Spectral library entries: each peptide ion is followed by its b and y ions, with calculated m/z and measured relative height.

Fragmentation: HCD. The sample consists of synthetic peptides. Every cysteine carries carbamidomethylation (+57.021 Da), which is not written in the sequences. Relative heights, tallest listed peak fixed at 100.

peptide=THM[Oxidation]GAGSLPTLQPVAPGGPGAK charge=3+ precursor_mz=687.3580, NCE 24
147.113 2 y1
239.114 1 b2
292.164 2 y7²⁺
425.743 40 y10²⁺
434.703 2 b9²⁺
485.227 8 b10²⁺
489.772 2 y11²⁺
514.208 1 b5
541.769 8 b11²⁺
571.229 1 b6
583.320 22 y7
605.798 14 b12²⁺
645.364 8 y14²⁺
654.357 14 y8
658.261 2 b7
703.858 1 b14²⁺
739.377 2 b15²⁺
753.425 5 y9
771.345 25 b8
850.478 100 y10
969.446 10 b10
978.537 9 y11
1082.530 8 b11
1091.621 1 y12
1210.589 14 b12

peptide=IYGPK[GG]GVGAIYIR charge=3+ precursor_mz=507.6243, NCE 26
175.119 3 y1
277.155 22 b2
282.679 6 y4²⁺
288.203 8 y2
334.176 4 b3
346.708 2 y6²⁺
415.232 3 b7²⁺
451.266 43 y3
479.261 4 b9²⁺
545.822 3 y9²⁺
564.350 21 y4
594.348 24 y10²⁺
622.859 100 y11²⁺
635.388 11 y5
673.367 6 b5
692.409 66 y6
704.391 50 y12²⁺
730.388 7 b6
791.477 3 y7
829.457 9 b7
848.499 19 y8
957.515 9 b9
1090.637 3 y9

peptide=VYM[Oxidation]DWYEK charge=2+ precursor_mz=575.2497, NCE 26
147.113 8 y1
263.139 24 b2
276.155 5 y2
410.174 6 b3
439.219 7 y3
444.184 5 y6²⁺
525.201 4 b4
525.716 52 y7²⁺
625.298 11 y4
711.281 2 b5
740.325 31 y5
887.360 100 y6
1003.387 3 b7
1050.424 47 y7

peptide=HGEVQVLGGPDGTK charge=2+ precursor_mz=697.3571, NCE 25
147.113 17 y1
195.088 82 b2
248.160 12 y2
305.182 89 y3
324.130 59 b3
420.209 2 y4
423.199 72 b4
517.262 17 y5
551.257 45 b5
573.781 2 b12²⁺
574.283 36 y6
624.304 4 b13²⁺
628.828 5 y13²⁺
631.305 100 y7
650.326 71 b6
744.389 84 y8
763.410 82 b7
820.431 21 b8
843.457 47 y9
877.453 18 b9
971.516 57 y10
1070.584 57 y11
1089.532 65 b11
1146.554 9 b12
1199.627 61 y12
1247.601 15 b13
1256.648 94 y13

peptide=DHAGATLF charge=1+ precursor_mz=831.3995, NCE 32
253.093 100 b2
279.170 3 y2
324.130 62 b3
381.152 40 b4
452.189 47 b5
553.237 31 b6
579.314 3 y6
666.321 14 b7
716.373 5 y7

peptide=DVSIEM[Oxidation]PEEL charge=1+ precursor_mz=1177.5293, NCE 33
132.102 4 y1
215.103 12 b2
261.145 8 y2
302.135 27 b3
415.219 10 b4
487.240 100 y4
544.261 25 b5
634.275 15 y5
691.297 8 b6

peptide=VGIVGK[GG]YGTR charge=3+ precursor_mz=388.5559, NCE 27
157.097 14 b2
175.119 7 y1
248.629 1 y4²⁺
270.181 25 b3
276.167 6 y2
333.188 52 y3
369.250 4 b4
369.698 22 y5²⁺
398.209 23 y6²⁺
426.271 1 b5
447.743 48 y7²⁺
496.251 100 y4
504.285 14 y8²⁺
532.796 8 y9²⁺
668.409 2 b6
738.389 27 y5
795.411 89 y6
894.479 38 y7